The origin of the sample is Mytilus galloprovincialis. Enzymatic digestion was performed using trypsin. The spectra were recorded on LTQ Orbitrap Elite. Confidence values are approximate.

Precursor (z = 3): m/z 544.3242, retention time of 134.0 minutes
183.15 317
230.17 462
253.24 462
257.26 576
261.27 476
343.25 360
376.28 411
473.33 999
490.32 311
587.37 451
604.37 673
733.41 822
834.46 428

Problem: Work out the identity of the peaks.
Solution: tag ion (230.17), b1 (343.25), y1 (376.28), y2 (473.33), b2 (490.32), y3 (587.37), b3 (604.37), b4 (733.41), b5 (834.46)

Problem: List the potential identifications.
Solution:
  (+229.16)-LFNETPINPK(+229.16) | 0.99

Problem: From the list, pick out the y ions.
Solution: y1, y2 and y3.

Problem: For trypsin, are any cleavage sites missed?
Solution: There are none.

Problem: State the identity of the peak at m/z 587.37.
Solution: m/z 587.37 = y3; the last 3 residues (NPK), charge 1+.

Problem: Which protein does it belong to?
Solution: Coatomer subunit gamma (MGAL_10B001934, A0A8B6BSR2), residues 33 to 42.